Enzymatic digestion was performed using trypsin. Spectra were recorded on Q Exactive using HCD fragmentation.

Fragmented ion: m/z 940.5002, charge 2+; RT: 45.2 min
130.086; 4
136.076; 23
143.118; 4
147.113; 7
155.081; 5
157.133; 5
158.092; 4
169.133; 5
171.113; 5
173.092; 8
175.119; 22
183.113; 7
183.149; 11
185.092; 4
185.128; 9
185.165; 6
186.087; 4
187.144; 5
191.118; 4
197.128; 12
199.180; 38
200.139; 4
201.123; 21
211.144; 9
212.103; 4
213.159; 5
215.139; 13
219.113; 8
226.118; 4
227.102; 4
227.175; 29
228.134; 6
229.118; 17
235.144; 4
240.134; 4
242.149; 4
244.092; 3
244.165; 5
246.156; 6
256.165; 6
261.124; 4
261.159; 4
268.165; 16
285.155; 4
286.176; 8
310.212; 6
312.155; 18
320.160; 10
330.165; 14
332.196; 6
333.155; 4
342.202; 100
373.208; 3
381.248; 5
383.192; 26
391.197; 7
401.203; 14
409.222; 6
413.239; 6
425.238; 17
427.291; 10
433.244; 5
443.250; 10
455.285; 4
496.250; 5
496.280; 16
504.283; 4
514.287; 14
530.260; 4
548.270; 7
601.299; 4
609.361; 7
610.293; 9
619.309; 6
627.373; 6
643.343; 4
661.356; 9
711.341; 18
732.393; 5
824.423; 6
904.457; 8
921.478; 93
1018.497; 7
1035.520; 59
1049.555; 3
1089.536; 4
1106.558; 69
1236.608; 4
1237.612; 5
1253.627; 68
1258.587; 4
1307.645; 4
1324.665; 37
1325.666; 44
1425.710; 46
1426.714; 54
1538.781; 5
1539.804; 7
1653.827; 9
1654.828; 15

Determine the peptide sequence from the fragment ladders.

The precursor, m/z 940.5002 with charge state 2+, has neutral mass 1878.986 Da.

With water plus a proton (19.018) as the starting point, the y ladder from the C-terminus reads:
y1 175.119: +156.101 = R
y2 246.156: +71.037 = A
y3 409.222: +163.066 = Y
y4 496.250: +87.028 = S
y5 610.293: +114.043 = N
y6 711.341: +101.048 = T
y7 824.423: +113.082 = L/I
y8 921.478: +97.055 = P
y9 1035.520: +114.042 = N
y10 1106.558: +71.038 = A
y11 1253.627: +147.069 = F
y12 1324.665: +71.038 = A
y13 1425.710: +101.045 = T
y14 1538.781: +113.071 = L/I
y15 1653.827: +115.046 = D
Difference between MH+ and the last y ion: 226.17 = a mass that would fit L/I + L/I

b ions in order from the N-terminus, measured from a proton (1.007):
b2 227.175: +226.168 = a mass that would fit L/I + L/I
b3 342.202: +115.027 = D
b4 455.285: +113.083 = L/I
b6 627.373: +172.088 = possibly A + T (order not shown)

Partial sequence: [226.168]DLTAFANPLTNSYAR. Each L may be isoleucine.

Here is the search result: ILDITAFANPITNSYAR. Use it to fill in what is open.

226.168 = IL (calculated 226.168)
Calculated mass 1878.984 Da; observed 1878.986 Da.

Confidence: 0.99
Assignments: Imm-Y (136.08), int. TA-H2O (155.08), y1-NH3 (158.09), int. TA (173.09), y1 (175.12), int. PI-CO (183.15), int. AN (186.09), int. IT-CO (187.14), int. AF-CO (191.12), int. IT-H2O (197.13), a2 (199.18), int. LD-CO (201.12), int. PI (211.14), int. NP (212.10), int. IT (215.14), int. AF (219.11), b2 (227.18), int. LD (229.12), y2 (246.16), int. ITA-H2O (268.17), int. ITA (286.18), int. DIT-H2O (312.16), int. TAF (320.16), int. DIT (330.17), int. FAN (333.16), b3 (342.20), int. TAFA (391.20), int. DITA (401.20), y3 (409.22), a4 (427.29), int. ITAF (433.24), int. LDIT (443.25), b4 (455.29), y4 (496.25), b6-H2O (609.36), y5 (610.29), b6 (627.37), y6 (711.34), y7 (824.42), y8-NH3 (904.46), y8 (921.48), y9-NH3 (1018.50), y9 (1035.52), y10-NH3 (1089.54), y10 (1106.56), y11-NH3 (1236.61), y11-NH3 M+1 (1237.61), y11 (1253.63), y12-NH3 (1307.65), y12 (1324.67), y12 M+1 (1325.67), y13 (1425.71), y13 M+1 (1426.71), y14 (1538.78), y15 (1653.83), y15 M+1 (1654.83)